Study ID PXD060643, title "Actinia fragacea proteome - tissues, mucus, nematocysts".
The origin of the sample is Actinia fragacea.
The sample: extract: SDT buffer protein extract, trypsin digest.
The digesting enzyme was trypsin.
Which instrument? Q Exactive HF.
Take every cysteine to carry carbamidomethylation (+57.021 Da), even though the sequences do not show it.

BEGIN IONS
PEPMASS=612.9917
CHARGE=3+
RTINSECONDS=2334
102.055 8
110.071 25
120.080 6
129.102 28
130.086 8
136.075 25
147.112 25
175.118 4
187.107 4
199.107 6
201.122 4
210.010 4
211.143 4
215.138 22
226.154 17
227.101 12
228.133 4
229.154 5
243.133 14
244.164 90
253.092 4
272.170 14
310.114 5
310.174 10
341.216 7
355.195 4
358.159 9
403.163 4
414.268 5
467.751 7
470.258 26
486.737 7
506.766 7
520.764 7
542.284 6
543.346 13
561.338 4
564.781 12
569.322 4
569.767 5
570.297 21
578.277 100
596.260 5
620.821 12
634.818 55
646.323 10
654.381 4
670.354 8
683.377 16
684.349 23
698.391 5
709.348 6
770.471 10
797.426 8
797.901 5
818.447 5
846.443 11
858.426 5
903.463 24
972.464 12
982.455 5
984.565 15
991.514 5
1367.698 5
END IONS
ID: RGLNELYGHDLVPEPK
Assignment confidence: 0.99
Other possibilities: none found
Modified residues: none | Calculated mass: 1835.9530 Da | Bond coverage: 11 of 15 | Precursor neutral mass: 1835.953 Da | Order not fixed by the main ion series: R1-E5
Annotated peaks: {"578.28": "b10++", "244.16": "y2", "634.82": "b11++", "129.10": "y1-H2O", "470.26": "y4", "147.11": "y1", "136.08": "imm Y", "110.07": "imm H", "903.46": "b8", "684.35": "b12++", "215.14": "internal EL-CO", "570.30": "b5", "226.15": "y2-H2O", "683.38": "b6", "243.13": "internal EL", "227.10": "internal PE", "846.44": "b7", "102.06": "imm E", "130.09": "y1-NH3", "520.76": "b9++", "467.75": "y8++", "199.11": "internal PE-CO", "310.11": "internal GHD", "991.51": "y9", "818.45": "a7", "569.77": "b10-NH3++", "1367.70": "b12", "228.13": "internal LN", "355.20": "y3-H2O", "569.32": "y5", "187.11": "y3++", "253.09": "internal HD"}